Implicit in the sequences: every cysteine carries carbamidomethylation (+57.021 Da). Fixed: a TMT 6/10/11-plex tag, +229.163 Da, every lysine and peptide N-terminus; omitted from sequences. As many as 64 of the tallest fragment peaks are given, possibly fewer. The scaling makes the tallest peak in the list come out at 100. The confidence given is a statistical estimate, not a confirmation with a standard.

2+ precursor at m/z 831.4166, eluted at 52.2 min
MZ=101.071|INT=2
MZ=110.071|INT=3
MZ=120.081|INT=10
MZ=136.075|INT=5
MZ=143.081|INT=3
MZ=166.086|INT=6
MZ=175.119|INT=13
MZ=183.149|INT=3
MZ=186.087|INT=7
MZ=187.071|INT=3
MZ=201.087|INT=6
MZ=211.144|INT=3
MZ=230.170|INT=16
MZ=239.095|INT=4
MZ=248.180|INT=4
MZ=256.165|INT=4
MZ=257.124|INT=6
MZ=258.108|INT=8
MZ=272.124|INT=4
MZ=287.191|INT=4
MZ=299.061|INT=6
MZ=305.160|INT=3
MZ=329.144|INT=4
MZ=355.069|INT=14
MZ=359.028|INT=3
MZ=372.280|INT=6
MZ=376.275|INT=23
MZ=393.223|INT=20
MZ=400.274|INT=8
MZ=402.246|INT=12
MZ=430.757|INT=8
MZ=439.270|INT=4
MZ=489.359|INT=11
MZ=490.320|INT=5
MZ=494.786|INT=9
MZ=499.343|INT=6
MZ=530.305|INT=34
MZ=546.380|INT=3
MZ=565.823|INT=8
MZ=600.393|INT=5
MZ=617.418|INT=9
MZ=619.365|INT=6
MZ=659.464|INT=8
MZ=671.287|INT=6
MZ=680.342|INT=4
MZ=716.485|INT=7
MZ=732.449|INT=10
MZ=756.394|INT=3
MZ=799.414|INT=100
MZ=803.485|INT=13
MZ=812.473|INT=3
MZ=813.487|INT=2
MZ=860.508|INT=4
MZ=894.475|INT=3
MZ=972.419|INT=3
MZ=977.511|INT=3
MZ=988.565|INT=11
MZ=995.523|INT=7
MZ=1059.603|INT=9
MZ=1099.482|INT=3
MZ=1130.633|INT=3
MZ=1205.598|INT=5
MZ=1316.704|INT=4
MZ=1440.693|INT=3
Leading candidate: GLVTM(+15.99)EFMDAFR
How sure: likely
Runners-up: GLVTMEFM(+15.99)DAFR, long shot
From protein: D-glycero-beta-D-manno-heptose-7-phosphate kinase (rfaE1, A0ABX6NK64)
Observed mass: 1660.819 Da
Peaks accounted for (first sequence):
ion	m/z
imm(F)	120.081
y1	175.119
cleaved tag	230.170
b1	287.191
y2-NH3	305.160
a2	372.280
y3	393.223
b2	400.274
b3	499.343
b4	600.393
prec-CH4SO(2+)	799.414
b6-CH4SO	812.473
y9-CH4SO	1099.482
b9-CH4SO	1205.598

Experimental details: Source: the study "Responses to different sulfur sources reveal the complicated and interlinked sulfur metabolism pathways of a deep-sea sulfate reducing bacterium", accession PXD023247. This sample is of Oceanidesulfovibrio marinus origin. Sample details: run type: fraction series; strain: CS1; material: cells. Proteolysis was carried out with trypsin. Measured on Q Exactive Plus (HCD).